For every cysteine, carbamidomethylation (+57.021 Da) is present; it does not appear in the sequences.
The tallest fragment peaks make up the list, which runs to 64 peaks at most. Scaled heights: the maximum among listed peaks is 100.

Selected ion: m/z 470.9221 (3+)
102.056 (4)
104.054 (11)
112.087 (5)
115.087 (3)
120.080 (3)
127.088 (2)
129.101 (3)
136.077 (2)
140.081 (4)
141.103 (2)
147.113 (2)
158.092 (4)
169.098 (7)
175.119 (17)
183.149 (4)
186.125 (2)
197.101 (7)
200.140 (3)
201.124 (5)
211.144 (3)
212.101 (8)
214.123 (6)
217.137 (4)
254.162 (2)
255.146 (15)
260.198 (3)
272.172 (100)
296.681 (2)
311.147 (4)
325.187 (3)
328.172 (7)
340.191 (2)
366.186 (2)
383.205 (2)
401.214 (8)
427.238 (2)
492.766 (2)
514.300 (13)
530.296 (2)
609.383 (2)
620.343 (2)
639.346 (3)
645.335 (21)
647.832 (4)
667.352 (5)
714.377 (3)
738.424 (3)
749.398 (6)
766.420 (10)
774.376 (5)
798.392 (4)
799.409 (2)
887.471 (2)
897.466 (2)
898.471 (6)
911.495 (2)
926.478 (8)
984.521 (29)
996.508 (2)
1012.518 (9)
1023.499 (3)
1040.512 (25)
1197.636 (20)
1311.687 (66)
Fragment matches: y1 at 175.119, y2 at 272.172, y3 at 401.214, y4 at 514.300, y5 at 645.335, y6 at 774.376, y7 at 887.471, y8 at 984.521, y8 2+ at 492.766, y10 at 1197.636, y11 at 1311.687, b2 at 214.123, b4 at 427.238, b7 at 766.420, b8 at 897.466, y1-NH3 at 158.092, y2-H2O at 254.162, y2-NH3 at 255.146, y3-H2O at 383.205, y11-NH3 2+ at 647.832, b6-NH3 at 620.343, b7-NH3 at 749.398, a2 at 186.125, a7 at 738.424, int PL-CO at 183.149, int PL at 211.144, int NGR at 328.172, imm E at 102.056, imm M at 104.054, imm R-NH3 at 112.087
Putative peptide: VNGRPLEMIEPR
How sure: secure
Modifications: none; Chemical formula: C60H103N19O18S; Calculated mass: 1409.7449 Da; Share of listed intensity explained: 72%; Backbone bonds with an ion: 10 of 11; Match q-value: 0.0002; Neutral mass: 1409.744 Da; Stretches of unproven order: G3-R4

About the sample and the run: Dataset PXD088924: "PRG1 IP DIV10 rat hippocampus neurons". Material from Rattus norvegicus was analysed. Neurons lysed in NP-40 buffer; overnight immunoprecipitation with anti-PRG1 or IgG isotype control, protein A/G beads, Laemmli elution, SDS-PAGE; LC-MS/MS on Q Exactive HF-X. Experimental condition: material: primary hippocampal neurons, immunoprecipitate; time: 10 days in vitro. The digestion used trypsin. Mass spectrometer used: Q Exactive HF-X. Charge deconvolution was applied to those fragments whose charge was readable.